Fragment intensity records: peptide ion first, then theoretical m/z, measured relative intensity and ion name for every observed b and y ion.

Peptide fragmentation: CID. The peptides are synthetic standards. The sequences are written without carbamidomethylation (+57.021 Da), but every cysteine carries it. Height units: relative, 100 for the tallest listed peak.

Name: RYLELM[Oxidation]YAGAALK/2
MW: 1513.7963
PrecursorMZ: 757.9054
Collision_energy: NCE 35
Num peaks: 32
260.197 20 y2
320.172 3 b2
331.234 23 y3
402.271 10 y4
411.713 4 b6^2
433.256 7 b3
459.293 28 y5
477.260 2 y9^2
493.244 11 b7^2
528.763 15 b8^2
530.330 21 y6
541.781 5 y10^2
557.273 67 b9^2
562.298 40 b4
592.792 72 b10^2
598.323 2 y11^2
628.311 27 b11^2
675.382 26 b5
684.853 9 b12^2
693.393 22 y7
822.418 32 b6
840.428 5 y8
953.512 25 y9
985.481 21 b7
1056.518 34 b8
1082.555 5 y10
1113.540 25 b9
1184.577 44 b10
1195.639 3 y11
1255.614 100 b11
1358.702 7 y12
1368.698 85 b12

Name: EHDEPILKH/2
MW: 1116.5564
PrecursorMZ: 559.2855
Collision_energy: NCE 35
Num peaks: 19
267.109 29 b2
284.172 24 y2
304.200 7 y5^2
382.136 29 b3
397.256 39 y3
417.703 3 b7^2
426.235 8 y7^2
481.751 89 b8^2
494.764 94 y8^2
510.340 33 y4
511.178 35 b4
607.393 84 y5
608.231 31 b5
721.315 30 b6
736.435 56 y6
834.399 73 b7
851.462 82 y7
962.494 100 b8
988.521 3 y8

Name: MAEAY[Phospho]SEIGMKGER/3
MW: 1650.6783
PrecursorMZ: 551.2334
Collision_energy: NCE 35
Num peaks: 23
175.119 23 y1
203.085 25 b2
304.162 2 y2
310.663 1 y5^2
332.127 18 b3
339.174 8 y6^2
361.183 7 y3
395.716 25 y7^2
403.165 7 b4
460.237 4 y8^2
489.278 7 y4
503.753 18 y9^2
620.318 3 y5
625.268 46 y10^2
646.194 3 b5
660.786 93 y11^2
677.340 12 y6
725.308 80 y12^2
739.291 3 b13^2
760.826 100 y13^2
790.424 4 y7
862.269 4 b7
1006.499 1 y9

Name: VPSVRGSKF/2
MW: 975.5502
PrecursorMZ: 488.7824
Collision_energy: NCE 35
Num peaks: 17
166.086 6 y1
197.128 4 b2
294.181 1 y2
342.195 1 b7^2
381.213 1 y3
383.229 3 b4
390.722 4 y7^2
406.243 22 b8^2
438.235 1 y4
439.248 100 y8^2
539.330 1 b5
594.336 1 y5
683.383 2 b7
693.404 1 y6
780.436 8 y7
811.478 8 b8
877.489 3 y8

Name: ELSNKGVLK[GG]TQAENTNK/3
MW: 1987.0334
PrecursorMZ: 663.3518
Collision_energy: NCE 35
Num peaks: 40
238.627 3 y4^2
243.134 19 b2
261.156 13 y2
286.656 4 b5^2
315.166 18 b6^2
330.166 8 b3
338.667 5 y6^2
362.203 11 y3
364.701 3 b7^2
402.696 12 y7^2
421.243 11 b8^2
444.209 12 b4
453.220 18 y8^2
476.246 23 y4
542.311 30 b9^2
572.304 40 b5
574.289 85 y9^2
592.835 29 b10^2
605.289 84 y5
629.325 34 b6
630.831 69 y10^2
656.865 22 b11^2
676.326 100 y6
680.365 8 y11^2
692.383 14 b12^2
708.876 35 y12^2
728.394 26 b7
772.923 12 y13^2
804.385 58 y7
813.926 12 b14^2
829.945 33 y14^2
841.478 38 b8
864.450 24 b15^2
873.461 84 y15^2
905.432 69 y8
921.471 44 b16^2
930.003 13 y16^2
1083.616 13 b9
1147.570 7 y9
1184.663 3 b10

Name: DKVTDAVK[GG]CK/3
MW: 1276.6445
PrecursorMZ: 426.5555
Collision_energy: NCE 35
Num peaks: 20
147.113 1 y1
244.129 4 b2
275.144 14 y3^2
307.143 40 y2
315.658 6 b6^2
324.679 17 y4^2
343.198 4 b3
360.197 37 y5^2
365.193 9 b7^2
417.711 3 y6^2
444.245 3 b4
468.234 5 y7^2
486.261 14 b8^2
517.769 9 y8^2
549.281 100 y3
559.272 24 b5
566.277 3 b9^2
630.309 59 b6
648.350 10 y4
729.378 15 b7

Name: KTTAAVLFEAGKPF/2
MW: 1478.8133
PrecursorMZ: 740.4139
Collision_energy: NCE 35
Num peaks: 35
230.150 1 b2
263.139 46 y2
343.216 1 b7^2
391.234 5 y3
398.205 1 y7^2
402.235 2 b4
448.255 7 y4
454.747 3 y8^2
473.272 6 b5
481.271 1 b9^2
504.282 2 y9^2
516.790 1 b10^2
519.293 14 y5
539.800 2 y10^2
545.301 2 b11^2
572.340 20 b6
575.319 11 y11^2
609.348 11 b12^2
625.843 5 y12^2
648.335 21 y6
657.874 49 b13^2
676.366 6 y13^2
685.424 25 b7
795.404 19 y7
832.493 12 b8
908.488 20 y8
961.535 20 b9
1007.556 12 y9
1032.572 23 b10
1078.593 8 y10
1089.594 26 b11
1149.630 4 y11
1217.689 100 b12
1250.678 10 y12
1351.726 14 y13

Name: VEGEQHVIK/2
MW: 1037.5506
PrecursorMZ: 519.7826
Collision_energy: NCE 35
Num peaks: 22
229.118 31 b2
248.666 2 y4^2
260.197 12 y2
286.140 4 b3
312.695 2 y5^2
340.654 1 b6^2
359.265 7 y3
377.216 2 y6^2
390.188 2 b7^2
405.727 79 y7^2
415.182 4 b4
446.730 10 b8^2
470.248 48 y8^2
496.324 23 y4
543.241 7 b5
624.383 17 y5
680.300 7 b6
753.425 9 y6
779.368 15 b7
810.447 100 y7
892.452 30 b8
939.489 10 y8

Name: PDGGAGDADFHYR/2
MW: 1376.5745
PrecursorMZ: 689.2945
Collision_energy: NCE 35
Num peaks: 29
213.087 4 b2
270.108 5 b3
327.130 4 b4
338.182 13 y2
398.167 7 b5
404.690 1 y6^2
455.188 4 b6
462.204 2 y7^2
475.241 17 y3
490.715 6 y8^2
526.233 7 y9^2
554.744 5 y10^2
570.215 25 b7
583.255 100 y11^2
602.239 3 b12^2
622.310 41 y4
641.253 32 b8
737.337 15 y5
756.279 21 b9
808.374 40 y6
903.348 5 b10
923.401 12 y7
980.422 41 y8
1040.407 10 b11
1051.459 8 y9
1108.481 5 y10
1165.502 12 y11
1203.470 6 b12
1280.529 3 y12

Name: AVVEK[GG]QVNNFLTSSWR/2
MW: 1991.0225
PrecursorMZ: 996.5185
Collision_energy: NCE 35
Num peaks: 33
361.198 9 y2
399.224 3 b4
448.230 25 y3
535.262 48 y4
612.312 1 y10^2
636.310 86 y5
641.362 17 b5
676.341 1 y11^2
678.867 2 b11^2
749.394 53 y6
769.420 13 b6
797.410 39 y12^2
816.423 1 b14^2
861.932 25 y13^2
868.489 33 b7
896.462 36 y7
909.463 3 b15^2
911.466 42 y14^2
961.000 4 y15^2
982.532 9 b8
1010.505 40 y8
1096.575 10 b9
1124.548 100 y9
1223.617 58 y10
1243.643 15 b10
1351.675 58 y11
1356.727 30 b11
1457.775 17 b12
1544.807 9 b13
1593.813 7 y12
1631.839 3 b14
1722.856 5 y13
1817.918 6 b15

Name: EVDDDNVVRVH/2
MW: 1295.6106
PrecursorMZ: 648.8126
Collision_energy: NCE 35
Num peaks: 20
255.145 6 y2
411.246 68 y3
419.730 19 y7^2
459.172 10 b4
477.244 16 y8^2
510.315 100 y4
534.757 100 y9^2
571.278 52 b10^2
574.199 39 b5
584.291 29 y10^2
609.383 65 y5
688.242 3 b6
723.426 45 y6
787.310 10 b7
838.453 16 y7
886.379 6 b8
953.480 19 y8
1042.480 23 b9
1068.507 23 y9
1141.548 71 b10

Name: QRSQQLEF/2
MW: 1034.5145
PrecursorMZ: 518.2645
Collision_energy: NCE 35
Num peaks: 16
166.086 7 y1
285.167 2 b2
295.129 4 y2
314.662 2 b5^2
371.204 23 b6^2
372.199 11 b3
408.213 3 y3
435.725 100 b7^2
454.235 1 y7^2
500.258 20 b4
536.271 2 y4
628.316 7 b5
664.330 36 y5
741.400 15 b6
751.362 2 y6
870.443 11 b7

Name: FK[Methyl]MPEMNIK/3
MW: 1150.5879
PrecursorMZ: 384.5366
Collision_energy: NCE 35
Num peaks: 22
130.602 3 y2^2
147.113 4 y1
187.624 4 y3^2
211.117 7 b3^2
253.144 14 y4^2
260.197 7 y2
290.186 13 b2
317.665 3 y5^2
324.165 91 b5^2
366.191 46 y6^2
374.240 36 y3
389.685 2 b6^2
421.227 34 b3
431.712 18 y7^2
446.706 5 b7^2
502.767 23 y8^2
503.248 19 b8^2
505.280 100 y4
518.280 7 b4
634.323 7 y5
647.322 15 b5
731.376 9 y6